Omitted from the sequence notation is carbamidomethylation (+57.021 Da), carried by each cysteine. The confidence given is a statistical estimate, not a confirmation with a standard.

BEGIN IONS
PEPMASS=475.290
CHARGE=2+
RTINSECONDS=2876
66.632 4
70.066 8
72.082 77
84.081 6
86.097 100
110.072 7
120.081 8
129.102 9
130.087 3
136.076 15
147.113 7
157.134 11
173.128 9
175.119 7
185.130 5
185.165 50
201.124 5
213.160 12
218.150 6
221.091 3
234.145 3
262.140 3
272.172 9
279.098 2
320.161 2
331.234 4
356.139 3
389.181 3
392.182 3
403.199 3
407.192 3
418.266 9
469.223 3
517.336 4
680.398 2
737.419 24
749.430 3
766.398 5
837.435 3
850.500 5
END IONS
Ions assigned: 72.08 Imm-V; 84.08 Imm-K-NH3; 86.10 Imm-L/I; 129.10 y1-H2O; 130.09 y1-NH3; 136.08 Imm-Y; 147.11 y1; 157.13 int(LA-CO); 185.13 int(LA); 185.17 a2; 201.12 y2-NH3; 213.16 b2; 218.15 y2; 221.09 int(GY); 320.16 int(GYV); 331.23 y3; 407.19 int(GYVS); 418.27 y4; 517.34 y5; 680.40 y6; 737.42 y7; 850.50 y8
Putative peptide: VLGYVSLAK
Chance of being right: 0.99
Mods: none
Share of listed intensity explained: 81%
Source protein: 2-aminomuconic semialdehyde dehydrogenase (MXAN_0921, Q1DDU1)
Organism: Myxococcus xanthus
Measured neutral mass: 948.565 Da

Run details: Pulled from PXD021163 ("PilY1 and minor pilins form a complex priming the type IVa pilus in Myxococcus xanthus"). Sample: Myxococcus xanthus DK 1622. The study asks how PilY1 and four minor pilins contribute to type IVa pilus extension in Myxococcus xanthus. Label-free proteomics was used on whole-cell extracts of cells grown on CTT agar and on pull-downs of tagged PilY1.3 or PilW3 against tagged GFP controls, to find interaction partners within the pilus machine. Recorded for this sample: strain: DK1622 derivative. The peptides come from proteins digested with trypsin. Measurements were performed with Q Exactive as the instrument.